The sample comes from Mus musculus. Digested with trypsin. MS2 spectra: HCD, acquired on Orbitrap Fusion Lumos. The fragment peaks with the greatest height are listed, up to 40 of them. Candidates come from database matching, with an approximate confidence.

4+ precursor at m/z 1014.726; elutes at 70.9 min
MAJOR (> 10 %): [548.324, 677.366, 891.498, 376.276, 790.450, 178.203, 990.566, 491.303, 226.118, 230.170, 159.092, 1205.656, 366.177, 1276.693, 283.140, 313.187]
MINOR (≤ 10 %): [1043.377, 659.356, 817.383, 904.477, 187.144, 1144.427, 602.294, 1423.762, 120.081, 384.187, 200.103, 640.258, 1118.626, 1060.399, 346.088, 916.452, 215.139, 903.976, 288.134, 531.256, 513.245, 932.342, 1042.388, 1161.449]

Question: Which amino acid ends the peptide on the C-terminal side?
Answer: The residue is lysine (K).

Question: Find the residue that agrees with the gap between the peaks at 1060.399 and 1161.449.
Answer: They sit 101.050 apart, and that matches threonine (T) (residue mass 101.048).

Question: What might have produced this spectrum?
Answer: QAIDDDC(cam)NQTGQM(ox)TAGLLDWPQGTFASQVTLEGDK(tmt)
Probability correct: 95%
Other possibilities: nothing close

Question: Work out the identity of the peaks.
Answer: y3 = 548.324 | y4 = 677.366 | y6 = 891.498 | y1 = 376.276 | y5 = 790.450 | y7 = 990.566 | y2 = 491.303 | internal PQ = 226.118 | intact tag = 230.170 | Imm-W = 159.092 | y9 = 1205.656 | y10 = 1276.693 | internal PQG = 283.140 | b3 = 313.187 | b9-NH3 = 1043.377 | y4-H2O = 659.356 | y15++ iso1 = 904.477 | internal TL-CO = 187.144 | b10-NH3 = 1144.427 | internal PQGTFA = 602.294 | y11 = 1423.762 | Imm-F = 120.081 | internal PQGT = 384.187 | b2 = 200.103 | b6-H2O = 640.258 | y8 = 1118.626 | b9 = 1060.399 | internal DDD = 346.088 | internal TL = 215.139 | y15++ = 903.976 | internal PQGTF = 531.256 | b8 = 932.342 | b9-H2O = 1042.388 | b10 = 1161.449

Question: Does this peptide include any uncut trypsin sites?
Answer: No site was missed.

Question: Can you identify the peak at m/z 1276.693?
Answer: It is y10 at m/z 1276.693: the last 10 residues (ASQVTLEGDK), charge 1+.